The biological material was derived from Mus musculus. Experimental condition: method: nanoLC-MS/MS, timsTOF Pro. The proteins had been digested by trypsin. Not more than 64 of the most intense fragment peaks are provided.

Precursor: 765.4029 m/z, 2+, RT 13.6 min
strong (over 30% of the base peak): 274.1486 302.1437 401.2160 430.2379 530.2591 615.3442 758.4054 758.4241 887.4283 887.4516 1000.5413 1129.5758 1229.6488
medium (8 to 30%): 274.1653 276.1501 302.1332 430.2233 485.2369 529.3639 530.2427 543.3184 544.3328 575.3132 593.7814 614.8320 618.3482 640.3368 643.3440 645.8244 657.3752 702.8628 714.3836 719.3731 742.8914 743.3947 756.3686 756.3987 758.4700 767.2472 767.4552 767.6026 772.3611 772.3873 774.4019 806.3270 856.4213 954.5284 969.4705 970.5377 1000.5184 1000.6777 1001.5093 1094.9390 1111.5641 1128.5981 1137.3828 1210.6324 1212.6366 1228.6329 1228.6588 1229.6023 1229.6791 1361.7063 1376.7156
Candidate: [Carbamidomethyl]-PFVELETNLPASR, 0.75
Peak labels: {"y8": 887.4516, "y10": 1129.5758, "b4": 530.2591, "b3": 401.2160, "y7": 758.4241, "y9": 1000.5413, "y4": 430.2379, "b6": 772.3873, "y11++": 614.8320, "b5": 643.3440, "y5": 543.3184, "p-H2O++": 756.3987, "y11": 1228.6588, "y11-H2O": 1210.6324, "b8-H2O": 969.4705, "y6": 657.3752, "y6-NH3": 640.3368, "y10-H2O": 1111.5641}